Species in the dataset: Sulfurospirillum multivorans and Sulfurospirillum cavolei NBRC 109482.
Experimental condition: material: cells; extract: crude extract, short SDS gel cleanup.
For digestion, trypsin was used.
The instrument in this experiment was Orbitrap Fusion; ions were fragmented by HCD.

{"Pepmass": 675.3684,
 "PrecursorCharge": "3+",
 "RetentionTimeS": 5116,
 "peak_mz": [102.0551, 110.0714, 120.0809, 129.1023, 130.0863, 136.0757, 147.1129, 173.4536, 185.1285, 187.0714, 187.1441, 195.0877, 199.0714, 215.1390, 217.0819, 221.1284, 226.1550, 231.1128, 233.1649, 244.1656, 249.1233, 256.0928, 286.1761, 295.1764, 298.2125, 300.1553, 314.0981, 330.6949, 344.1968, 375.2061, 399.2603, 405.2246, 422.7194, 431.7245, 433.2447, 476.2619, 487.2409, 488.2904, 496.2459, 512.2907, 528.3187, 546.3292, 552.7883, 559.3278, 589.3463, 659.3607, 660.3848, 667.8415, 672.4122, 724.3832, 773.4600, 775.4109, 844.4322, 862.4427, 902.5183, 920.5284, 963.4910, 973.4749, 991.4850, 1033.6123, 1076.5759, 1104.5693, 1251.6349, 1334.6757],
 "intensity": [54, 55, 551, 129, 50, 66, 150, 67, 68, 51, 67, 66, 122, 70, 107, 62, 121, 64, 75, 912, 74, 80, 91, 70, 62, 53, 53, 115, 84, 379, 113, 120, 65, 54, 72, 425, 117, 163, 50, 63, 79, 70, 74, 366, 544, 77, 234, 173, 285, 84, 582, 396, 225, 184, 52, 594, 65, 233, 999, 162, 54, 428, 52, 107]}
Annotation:
- y1 +K, 147.1129
- y2 +P, 244.1656
- y3 +M, 375.2061
- y4 +L, 488.2904
- y5 +A, 559.3278
- y6 +I, 672.4122
- y7 +T, 773.4600
- y8 +F, 920.5284
- y9 +L, 1033.6123
- b2 +HG, 195.0877
- b4 +PI, 405.2246
- b5 +A, 476.2619
- b6 +L, 589.3463
- b6 2+, 295.1764
- b7 +A, 660.3848
- b7 2+, 330.6949
- b8 +D, 775.4109
- b9 +S, 862.4427
- b9 2+, 431.7245
- b10 +E, 991.4850
- b10 2+, 496.2459
- b11 +L, 1104.5693
- b11 2+, 552.7883
- b12 +F, 1251.6349
- y1-H2O, 129.1023
- y1-NH3, 130.0863
- y2-H2O, 226.1550
- y8-H2O, 902.5183
- b9-H2O, 844.4322
- b9-H2O 2+, 422.7194
- b10-H2O, 973.4749
- b10-H2O 2+, 487.2409
- b13-H2O, 1334.6757
- b13-H2O 2+, 667.8415
- b14-H2O 2+, 724.3832
- a10, 963.4910
- a11, 1076.5759
- internal IA, 185.1285
- internal AD, 187.0714
- internal TI-CO, 187.1441
- internal SE-H2O, 199.0714
- internal TI, 215.1390
- internal SE, 217.0819
- internal FT-CO, 221.1284
- internal FT-H2O, 231.1128
- internal FT, 249.1233
- internal TIA, 286.1761
- internal IAL, 298.2125
- internal LAD, 300.1553
- internal TIAL, 399.2603
- internal FTIA, 433.2447
- E immonium, 102.0551
- H immonium, 110.0714
- F immonium, 120.0809
Hits:
1) HGPIALADSELFTIALMPK - 99%
Mods: none
Share of listed intensity explained: 94%
Bond coverage: 16 of 18
Neutral mass: 2023.083 Da